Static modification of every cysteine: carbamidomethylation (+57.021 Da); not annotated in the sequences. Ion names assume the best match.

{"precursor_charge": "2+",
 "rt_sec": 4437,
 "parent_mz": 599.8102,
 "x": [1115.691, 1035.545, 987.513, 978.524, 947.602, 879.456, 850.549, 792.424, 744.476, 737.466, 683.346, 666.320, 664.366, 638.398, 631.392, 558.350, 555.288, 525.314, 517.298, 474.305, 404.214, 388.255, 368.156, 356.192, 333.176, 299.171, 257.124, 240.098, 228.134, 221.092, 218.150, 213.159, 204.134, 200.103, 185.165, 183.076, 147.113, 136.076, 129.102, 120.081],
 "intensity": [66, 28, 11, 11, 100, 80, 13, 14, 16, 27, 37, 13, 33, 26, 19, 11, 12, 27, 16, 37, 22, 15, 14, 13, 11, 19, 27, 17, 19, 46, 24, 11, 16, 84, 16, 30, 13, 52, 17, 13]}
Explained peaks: [(147.113, "y1"), (218.150, "y2"), (333.176, "y3"), (404.214, "y4"), (517.298, "y5"), (664.366, "y6"), (792.424, "y7"), (879.456, "y8"), (978.524, "y9"), (1035.545, "y10"), (221.092, "b2"), (129.102, "y1-H2O"), (120.081, "immonium F"), (136.076, "immonium Y")]
Candidate: YGVSQFIADAK, probability 99%
Molecular formula: C55H83N13O17 | Theoretical neutral mass: 1197.6030 Da | Intensity explained: 35% | Backbone bonds with an ion: 10 of 10 | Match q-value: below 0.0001 | Neutral mass: 1197.606 Da | Residues whose order the peaks leave open: none

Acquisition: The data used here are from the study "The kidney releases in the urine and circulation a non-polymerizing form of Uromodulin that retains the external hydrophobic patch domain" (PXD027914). Sample details: organism: Homo sapiens; method: Orbitrap Fusion Lumos, trypsin digest, EThcD. Digestion of the proteins employed trypsin. The experiment used HCD for fragmentation.